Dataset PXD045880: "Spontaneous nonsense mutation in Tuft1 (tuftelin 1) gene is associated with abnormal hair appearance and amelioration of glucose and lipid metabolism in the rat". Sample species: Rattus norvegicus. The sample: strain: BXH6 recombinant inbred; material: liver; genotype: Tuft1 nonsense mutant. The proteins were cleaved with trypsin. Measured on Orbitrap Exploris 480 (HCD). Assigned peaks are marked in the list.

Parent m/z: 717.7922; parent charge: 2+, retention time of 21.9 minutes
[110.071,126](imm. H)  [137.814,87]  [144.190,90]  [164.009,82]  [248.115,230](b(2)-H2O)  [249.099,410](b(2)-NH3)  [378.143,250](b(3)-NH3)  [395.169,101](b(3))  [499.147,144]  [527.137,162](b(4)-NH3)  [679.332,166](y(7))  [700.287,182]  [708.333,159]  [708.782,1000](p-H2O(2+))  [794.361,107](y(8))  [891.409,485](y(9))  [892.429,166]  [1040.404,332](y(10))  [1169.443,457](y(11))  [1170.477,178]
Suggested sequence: QHEC(mmts)PDSAGTSTR
Reliability: fairly high
Molecular formula: C54H87N19O23S2
Calculated monoisotopic mass: 1433.5664 Da
Share of listed intensity explained: 78%
Cleavages seen: 5 of 12
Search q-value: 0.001
Protein match: Solute carrier family 23 member 1 (Slc23a1, Q9WTW7)
Location: 12-24
Measured neutral mass: 1433.570 Da
Stretches of unproven order: Q1-H2, S7-R13